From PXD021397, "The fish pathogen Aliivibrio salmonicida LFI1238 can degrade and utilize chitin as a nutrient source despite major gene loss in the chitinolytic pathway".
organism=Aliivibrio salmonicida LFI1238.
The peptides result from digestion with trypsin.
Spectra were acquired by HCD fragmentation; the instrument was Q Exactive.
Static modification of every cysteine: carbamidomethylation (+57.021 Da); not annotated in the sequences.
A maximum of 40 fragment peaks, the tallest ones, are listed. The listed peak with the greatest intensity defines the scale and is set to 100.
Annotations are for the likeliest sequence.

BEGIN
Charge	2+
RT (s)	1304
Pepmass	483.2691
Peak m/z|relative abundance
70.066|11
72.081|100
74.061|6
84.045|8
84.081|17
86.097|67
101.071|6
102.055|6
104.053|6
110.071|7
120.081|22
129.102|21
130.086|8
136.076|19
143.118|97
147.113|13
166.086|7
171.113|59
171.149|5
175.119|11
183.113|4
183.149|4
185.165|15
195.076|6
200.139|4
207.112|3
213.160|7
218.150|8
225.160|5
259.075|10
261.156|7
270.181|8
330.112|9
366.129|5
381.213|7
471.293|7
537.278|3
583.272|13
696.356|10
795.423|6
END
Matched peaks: y1 147.11 | y2 218.15 | y3 381.21 | y5 583.27 | y6 696.36 | y7 795.42 | b2 171.11 | b3 270.18 | y1-H2O 129.10 | y1-NH3 130.09 | y2-H2O 200.14 | a2 143.12 | int VL-CO 185.17 | int VL 213.16 | int SDY 366.13 | V immonium 72.08 | K-NH3 immonium 84.08 | L/I immonium 86.10 | Y immonium 136.08
Potential peptides:
#1 AVVLSDYAK | 0.99
Share of listed intensity explained: 76%
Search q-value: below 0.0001
Protein: Bifunctional protein HldE (hldE, B6ELZ7)
Position in protein: 146-154
Order not shown by the fragments: A1-V2, S5-D6